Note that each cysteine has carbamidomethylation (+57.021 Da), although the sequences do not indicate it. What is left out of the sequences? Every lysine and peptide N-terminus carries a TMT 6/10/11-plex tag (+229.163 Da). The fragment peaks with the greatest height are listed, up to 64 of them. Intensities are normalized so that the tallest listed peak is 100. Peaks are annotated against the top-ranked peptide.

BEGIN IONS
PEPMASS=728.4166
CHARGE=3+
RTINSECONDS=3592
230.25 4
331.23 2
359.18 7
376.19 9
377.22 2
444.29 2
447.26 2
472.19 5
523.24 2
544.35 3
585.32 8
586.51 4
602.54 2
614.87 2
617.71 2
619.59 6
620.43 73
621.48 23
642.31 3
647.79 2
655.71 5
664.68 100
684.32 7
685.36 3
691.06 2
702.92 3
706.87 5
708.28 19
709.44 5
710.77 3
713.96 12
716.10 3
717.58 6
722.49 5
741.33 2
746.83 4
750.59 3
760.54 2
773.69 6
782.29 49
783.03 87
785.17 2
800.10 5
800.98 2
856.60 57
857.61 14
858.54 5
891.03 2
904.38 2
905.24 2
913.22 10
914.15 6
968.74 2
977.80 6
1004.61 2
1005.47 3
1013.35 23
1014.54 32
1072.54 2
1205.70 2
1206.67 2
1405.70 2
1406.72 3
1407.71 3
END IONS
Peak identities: 376.19 (y1 +K) | 620.43 (y3 +PF) | 1072.54 (y7) | 664.68 (y10^2 +VGV) | 750.59 (y12^2 +GD) | 800.10 (y13^2 +V) | 856.60 (y14^2 +L) | 913.22 (y15^2 +I) | 472.19 (b2 +EI) | 585.32 (b3 +L) | 684.32 (b4 +V) | 713.96 (b12^2) | 782.29 (b13^2 +D[+21.9819]) | 377.22 (y1 13C) | 621.48 (y3 13C) | 685.36 (b4 13C)
First choice: EILVGDVGVTITDPFK with a sodium ion in place of a proton (+21.982 Da); the site is not settled
Confidence in the match: 90%
Protein's organism: Homo sapiens

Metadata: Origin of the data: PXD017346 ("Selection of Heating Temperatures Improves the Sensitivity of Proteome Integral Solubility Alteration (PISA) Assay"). Source species: Homo sapiens. Recorded for this sample: material: cell line lysate. Protein digestion was performed with trypsin. MS/MS on Orbitrap Fusion, fragmentation by CID. Fragments were measured at unit resolution, so match them within 0.5 m/z.